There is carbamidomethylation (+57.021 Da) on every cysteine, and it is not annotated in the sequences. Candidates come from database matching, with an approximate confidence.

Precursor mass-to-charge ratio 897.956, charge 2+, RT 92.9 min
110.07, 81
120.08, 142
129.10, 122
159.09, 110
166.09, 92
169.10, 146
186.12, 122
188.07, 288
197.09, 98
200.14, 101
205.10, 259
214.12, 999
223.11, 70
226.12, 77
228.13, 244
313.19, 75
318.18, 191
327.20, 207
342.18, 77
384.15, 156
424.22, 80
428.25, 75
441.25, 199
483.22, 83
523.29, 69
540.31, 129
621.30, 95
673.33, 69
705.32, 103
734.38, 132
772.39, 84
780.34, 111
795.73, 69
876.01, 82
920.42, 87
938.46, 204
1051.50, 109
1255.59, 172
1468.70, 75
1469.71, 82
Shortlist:
1. VNINVTSEPHEVSALW (prob. 90%)
PTMs: none | Matched intensity: 64% | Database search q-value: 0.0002
Peaks accounted for:
b2 214.12
y1 205.10
int. NI 228.13
b3 327.20
y8 938.46
b4 441.25
y2 318.18
y11 1255.59
b5 540.31
a2 186.12
Imm-W 159.09
int. NI-28 200.14
b2-17 197.09
int. PHEVSA 621.30
y13 iso1 1469.71
Imm-H 110.07
b4-17 424.22
int. NIN 342.18
int. INVT 428.25
y13 1468.70
b5-17 523.29

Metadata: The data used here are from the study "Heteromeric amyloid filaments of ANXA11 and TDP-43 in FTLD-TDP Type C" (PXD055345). Source organism: Homo sapiens. Proteolytic enzyme: chymotrypsin. Acquired on Q Exactive Plus with HCD.